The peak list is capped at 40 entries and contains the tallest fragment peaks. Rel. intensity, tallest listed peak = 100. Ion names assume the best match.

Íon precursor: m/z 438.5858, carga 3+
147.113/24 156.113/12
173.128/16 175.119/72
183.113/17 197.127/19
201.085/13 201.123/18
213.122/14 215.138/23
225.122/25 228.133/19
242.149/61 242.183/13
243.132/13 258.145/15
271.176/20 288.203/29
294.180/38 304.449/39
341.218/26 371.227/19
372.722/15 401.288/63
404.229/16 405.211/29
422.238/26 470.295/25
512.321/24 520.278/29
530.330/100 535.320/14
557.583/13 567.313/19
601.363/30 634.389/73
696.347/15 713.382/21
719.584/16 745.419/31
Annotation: 175.119 -> y1+; 288.203 -> y2+; 401.288 -> y3+; 530.330 -> y4+; 601.363 -> y5+; 242.183 -> b2+; 371.227 -> b3+; 470.295 -> b4+; 713.382 -> b6+; 271.176 -> y2-NH3+; 512.321 -> y4-H2O+; 567.313 -> b5-NH3+; 696.347 -> b6-NH3+; 201.085 -> EA internal; 215.138 -> LE-CO internal; 225.122 -> LE-H2O internal; 243.132 -> LE internal
Best match: KLEVNEAELLR [high, 99%]
Modifications: none; Chemical formula: C57H100N16O19; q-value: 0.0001; Measured neutral mass: 1312.736 Da

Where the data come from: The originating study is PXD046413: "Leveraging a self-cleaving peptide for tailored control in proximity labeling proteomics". The analysed material came from Homo sapiens. Recorded for this sample: material: cells; extract: streptavidin pull-down of biotinylated proteins. Proteolysis was carried out with trypsin. The measurements were made on Q Exactive HF. Fragment peaks have been charge-reduced to 1+ wherever their charge could be determined.